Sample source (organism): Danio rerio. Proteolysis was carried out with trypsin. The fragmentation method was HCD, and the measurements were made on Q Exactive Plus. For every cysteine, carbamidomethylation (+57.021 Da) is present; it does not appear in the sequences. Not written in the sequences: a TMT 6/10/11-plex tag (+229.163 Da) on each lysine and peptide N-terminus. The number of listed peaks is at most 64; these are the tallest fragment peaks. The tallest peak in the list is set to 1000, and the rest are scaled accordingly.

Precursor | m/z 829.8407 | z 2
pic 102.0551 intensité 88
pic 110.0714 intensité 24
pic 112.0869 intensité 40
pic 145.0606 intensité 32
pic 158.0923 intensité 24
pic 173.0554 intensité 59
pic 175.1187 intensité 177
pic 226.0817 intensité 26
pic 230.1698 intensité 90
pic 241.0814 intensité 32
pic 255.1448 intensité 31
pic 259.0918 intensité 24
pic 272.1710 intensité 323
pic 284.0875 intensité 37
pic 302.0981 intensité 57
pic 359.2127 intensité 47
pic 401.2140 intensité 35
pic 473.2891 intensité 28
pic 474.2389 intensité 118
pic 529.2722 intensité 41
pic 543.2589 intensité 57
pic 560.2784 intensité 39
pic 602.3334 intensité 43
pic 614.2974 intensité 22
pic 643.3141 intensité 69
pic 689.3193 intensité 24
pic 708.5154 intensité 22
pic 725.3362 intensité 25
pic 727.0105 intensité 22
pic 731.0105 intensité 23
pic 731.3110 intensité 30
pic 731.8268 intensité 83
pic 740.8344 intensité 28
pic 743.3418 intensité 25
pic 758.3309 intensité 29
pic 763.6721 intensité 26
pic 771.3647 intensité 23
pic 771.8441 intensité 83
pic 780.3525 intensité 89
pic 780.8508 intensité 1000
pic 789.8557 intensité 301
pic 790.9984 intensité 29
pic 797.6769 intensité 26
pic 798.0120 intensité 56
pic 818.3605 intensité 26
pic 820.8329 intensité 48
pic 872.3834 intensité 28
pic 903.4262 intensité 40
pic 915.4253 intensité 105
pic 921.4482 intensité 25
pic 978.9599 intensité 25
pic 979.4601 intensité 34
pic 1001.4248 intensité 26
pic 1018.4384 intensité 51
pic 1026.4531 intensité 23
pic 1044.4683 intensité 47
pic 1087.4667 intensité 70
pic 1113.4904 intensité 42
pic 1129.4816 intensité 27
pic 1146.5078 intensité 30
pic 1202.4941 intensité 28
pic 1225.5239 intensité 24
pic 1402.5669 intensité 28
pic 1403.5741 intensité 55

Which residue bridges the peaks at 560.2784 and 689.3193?
It works out to 129.0409, which fits glutamate (E) (residue mass 129.0426).

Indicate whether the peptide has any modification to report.
Yes - phosphorylation on S3.

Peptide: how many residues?
Its length is 11 residues.

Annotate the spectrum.
175.1187 = y1 | 560.2784 = y4 | 689.3193 = y5 | 818.3605 = y6 | 1018.4384 = y8 | 359.2127 = b1 | 474.2389 = b2 | 158.0923 = y1-NH3 | 1087.4667 = y9-H3PO4 | 1202.4941 = y10-H3PO4 | 543.2589 = b3-H3PO4 | 614.2974 = b4-H3PO4 | 743.3418 = b5-H3PO4 | 872.3834 = b6-H3PO4 | 1001.4248 = b7-H3PO4 | 1129.4816 = b8-H3PO4 | 780.8508 = parent-H3PO4^2 | 820.8329 = parent-H2O^2 | 241.0814 = EE-H2O internal | 259.0918 = EE internal | 102.0551 = imm. E | 112.0869 = imm. R-NH3 | 230.1698 = intact tag

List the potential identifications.
EDS(+79.97)AEEEQQER
Estimated probability: 99%
Could also be: n/a

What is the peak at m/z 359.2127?
That peak, m/z 359.2127, is b1: the first residue (E), charge 1+.

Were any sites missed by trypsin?
The peptide contains none.

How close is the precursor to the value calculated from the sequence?
The theoretical value, m/z 829.8408, yields a relative error of -0.2 ppm.

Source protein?
[histone H3]-dimethyl-L-lysine(36) demethylase (kdm2ab, A0A8M1PZC6), residues 798 to 808.